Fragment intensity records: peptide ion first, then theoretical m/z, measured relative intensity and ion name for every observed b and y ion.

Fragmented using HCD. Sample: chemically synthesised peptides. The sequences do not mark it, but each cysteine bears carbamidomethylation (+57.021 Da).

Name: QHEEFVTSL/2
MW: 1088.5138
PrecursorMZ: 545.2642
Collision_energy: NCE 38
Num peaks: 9
110.071 17 imm. H
132.102 71 y1+
219.134 100 y2+
266.125 24 b2+
320.182 8 y3+
395.167 20 b3+
524.210 26 b4+
671.278 52 b5+
770.347 15 b6+

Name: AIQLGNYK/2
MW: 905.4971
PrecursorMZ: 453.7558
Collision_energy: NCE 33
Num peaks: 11
147.113 41 y1+
185.128 43 b2+
297.666 2 y5++
310.176 52 y2+
313.187 25 b3+
418.237 1 y7++
424.219 18 y3+
481.241 100 y4+
594.325 87 y5+
722.383 75 y6+
835.467 2 y7+

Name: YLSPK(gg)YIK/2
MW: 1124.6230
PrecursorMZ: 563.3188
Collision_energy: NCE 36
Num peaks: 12
147.113 23 y1+
260.197 7 y2+
277.155 45 b2+
364.187 2 b3+
381.729 18 y5++
423.260 20 y3+
425.245 6 y6++
665.398 21 y4+
703.377 28 b5+
762.451 70 y5+
849.483 100 y6+
962.567 14 y7+

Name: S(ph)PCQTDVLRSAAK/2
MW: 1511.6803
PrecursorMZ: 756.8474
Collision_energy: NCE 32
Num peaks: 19
147.113 9 y1+
218.150 9 y2+
265.058 1 b2+
289.187 2 y3+
376.219 5 y4+
425.089 5 b3+
480.777 1 y9++
532.320 10 y5+
544.807 12 y10++
624.822 27 y11++
645.404 10 y6+
673.348 75 y12++
744.473 20 y7+
859.500 17 y8+
960.547 41 y9+
1088.606 100 y10+
1248.636 9 y11+
1295.545 1 b11+
1366.582 2 b12+

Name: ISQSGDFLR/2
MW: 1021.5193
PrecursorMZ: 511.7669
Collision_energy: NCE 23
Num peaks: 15
175.119 7 y1+
201.123 32 b2+
288.203 7 y2+
304.164 1 y5++
329.182 7 b3+
411.709 80 y7++
416.214 12 b4+
435.271 10 y3+
455.225 45 y8++
550.298 7 y4+
588.262 3 b6+
607.320 43 y5+
694.352 100 y6+
822.410 52 y7+
909.442 70 y8+

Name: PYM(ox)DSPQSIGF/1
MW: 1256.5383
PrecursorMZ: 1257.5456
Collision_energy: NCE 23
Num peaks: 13
408.159 5 b3+
523.186 5 b4+
610.218 18 b5+
648.335 52 y6+
707.271 3 b6+
735.367 16 y7+
835.329 27 b7+
850.394 2 y8+
922.361 24 b8+
997.430 5 y9+
1035.445 100 b9+
1092.467 17 b10+
1160.493 1 y10+

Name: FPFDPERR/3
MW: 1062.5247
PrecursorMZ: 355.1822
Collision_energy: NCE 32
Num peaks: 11
166.114 9 y2++
175.119 16 y1+
245.128 4 b2+
279.161 100 y4++
331.220 4 y2+
336.675 5 y5++
410.209 20 y6++
458.735 12 y7++
557.315 11 y4+
672.342 2 y5+
819.411 2 y6+

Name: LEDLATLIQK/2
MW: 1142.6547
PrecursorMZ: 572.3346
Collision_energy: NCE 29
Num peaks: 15
147.113 7 y1+
243.134 47 b2+
275.171 11 y2+
358.161 43 b3+
388.255 11 y3+
471.245 3 b4+
501.340 7 y4+
542.282 1 b5+
602.387 27 y5+
643.330 3 b6+
673.424 52 y6+
756.414 1 b7+
786.508 20 y7+
901.535 100 y8+
1030.578 23 y9+